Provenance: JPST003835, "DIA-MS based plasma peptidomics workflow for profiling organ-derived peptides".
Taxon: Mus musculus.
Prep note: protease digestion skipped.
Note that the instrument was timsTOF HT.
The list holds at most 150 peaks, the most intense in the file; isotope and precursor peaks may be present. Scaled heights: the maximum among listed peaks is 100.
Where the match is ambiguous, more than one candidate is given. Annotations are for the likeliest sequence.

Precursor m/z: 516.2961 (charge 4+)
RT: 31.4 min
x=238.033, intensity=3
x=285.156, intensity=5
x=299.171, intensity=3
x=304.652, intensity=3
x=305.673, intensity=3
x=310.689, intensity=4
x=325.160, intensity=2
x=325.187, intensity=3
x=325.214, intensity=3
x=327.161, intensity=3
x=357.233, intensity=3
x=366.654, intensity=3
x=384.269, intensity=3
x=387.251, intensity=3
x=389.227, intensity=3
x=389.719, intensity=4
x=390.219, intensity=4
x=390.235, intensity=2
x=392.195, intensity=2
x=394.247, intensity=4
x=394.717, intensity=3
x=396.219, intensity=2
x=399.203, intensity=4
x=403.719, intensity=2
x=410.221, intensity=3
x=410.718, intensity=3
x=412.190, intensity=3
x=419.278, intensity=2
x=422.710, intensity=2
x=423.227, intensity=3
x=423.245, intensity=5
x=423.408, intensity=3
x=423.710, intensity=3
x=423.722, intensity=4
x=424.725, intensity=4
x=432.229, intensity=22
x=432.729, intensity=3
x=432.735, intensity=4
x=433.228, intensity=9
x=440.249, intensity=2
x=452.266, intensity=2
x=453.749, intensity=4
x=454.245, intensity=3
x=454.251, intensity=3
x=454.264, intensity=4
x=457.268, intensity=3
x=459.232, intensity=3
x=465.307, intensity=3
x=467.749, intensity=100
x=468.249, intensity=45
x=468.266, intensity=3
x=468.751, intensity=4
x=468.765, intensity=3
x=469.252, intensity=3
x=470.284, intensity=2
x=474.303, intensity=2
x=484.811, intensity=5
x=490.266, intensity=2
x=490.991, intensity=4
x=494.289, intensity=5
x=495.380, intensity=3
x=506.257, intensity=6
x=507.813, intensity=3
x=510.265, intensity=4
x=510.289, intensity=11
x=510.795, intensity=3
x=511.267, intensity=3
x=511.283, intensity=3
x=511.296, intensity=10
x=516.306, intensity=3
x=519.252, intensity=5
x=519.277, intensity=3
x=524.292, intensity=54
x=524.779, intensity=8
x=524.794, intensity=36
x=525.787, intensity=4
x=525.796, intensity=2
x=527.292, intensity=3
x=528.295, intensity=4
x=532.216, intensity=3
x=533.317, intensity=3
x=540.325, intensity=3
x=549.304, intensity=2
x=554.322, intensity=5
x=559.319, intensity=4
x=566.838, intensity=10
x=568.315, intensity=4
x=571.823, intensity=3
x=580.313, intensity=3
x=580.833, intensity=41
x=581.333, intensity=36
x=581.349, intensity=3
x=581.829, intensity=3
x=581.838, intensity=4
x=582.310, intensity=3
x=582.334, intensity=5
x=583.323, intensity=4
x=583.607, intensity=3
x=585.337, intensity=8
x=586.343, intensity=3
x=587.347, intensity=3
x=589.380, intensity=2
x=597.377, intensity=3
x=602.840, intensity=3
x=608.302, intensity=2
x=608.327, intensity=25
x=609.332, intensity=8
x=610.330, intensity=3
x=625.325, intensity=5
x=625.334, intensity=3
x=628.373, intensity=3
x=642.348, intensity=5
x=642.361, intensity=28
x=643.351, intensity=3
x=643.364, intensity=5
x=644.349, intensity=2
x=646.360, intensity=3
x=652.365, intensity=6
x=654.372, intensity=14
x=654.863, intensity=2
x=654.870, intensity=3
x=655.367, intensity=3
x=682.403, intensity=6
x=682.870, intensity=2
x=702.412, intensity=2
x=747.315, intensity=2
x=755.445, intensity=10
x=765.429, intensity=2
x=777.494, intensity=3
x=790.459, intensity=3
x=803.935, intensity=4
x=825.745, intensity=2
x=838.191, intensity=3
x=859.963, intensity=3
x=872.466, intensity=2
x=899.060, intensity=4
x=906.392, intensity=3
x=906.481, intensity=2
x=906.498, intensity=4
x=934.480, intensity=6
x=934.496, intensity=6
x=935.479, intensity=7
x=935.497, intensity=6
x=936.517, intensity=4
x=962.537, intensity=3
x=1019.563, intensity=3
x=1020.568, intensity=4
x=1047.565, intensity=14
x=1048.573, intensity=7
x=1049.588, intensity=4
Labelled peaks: 585.337 (y5), 642.361 (y6), 755.445 (y7), 357.233 (b3), 494.289 (b4), 608.327 (b5), 403.719 (b7 2+), 432.229 (b8 2+), 934.480 (b9), 467.749 (b9 2+), 1047.565 (b10), 524.292 (b10 2+), 580.833 (b11 2+), 654.372 (b12 2+), 440.249 (y4-NH3), 568.315 (y5-NH3), 625.334 (y6-NH3), 394.717 (b7-H2O 2+), 423.227 (b8-H2O 2+), 423.710 (b8-NH3 2+), 459.232 (b9-NH3 2+), 571.823 (b11-H2O 2+), 906.498 (a9), 285.156 (int GQV), 299.171 (int LGQ), 399.203 (int GQVN), 432.729 (b8 2+ isotope), 468.249 (b9 2+ isotope), 468.751 (b9 2+ 2nd isotope), 469.252 (b9 2+ 3rd isotope), 524.794 (b10 2+ isotope), 581.333 (b11 2+ isotope), 581.829 (b11 2+ 2nd isotope), 581.838 (b11 2+ 2nd isotope), 586.343 (y5 isotope), 609.332 (b5 isotope), 643.364 (y6 isotope), 654.870 (b12 2+ isotope), 655.367 (b12 2+ 2nd isotope), 1048.573 (b10 isotope)
Potential peptides:
#1 SIRHNPTGAILFLGQVNKP: 0.99
PTMs: none | Monoisotopic mass: 2061.1483 Da | Error: +3.4 ppm | Explained intensity: 57% | Bonds covered: 11 of 18 | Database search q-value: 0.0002 | Protein match: Glia-derived nexin (Serpine2, Q07235) | Organism: Mus musculus | Observed mass: 2061.155 Da | Order not fixed by the main ion series: S1-R3, P6-T7, Q15-P19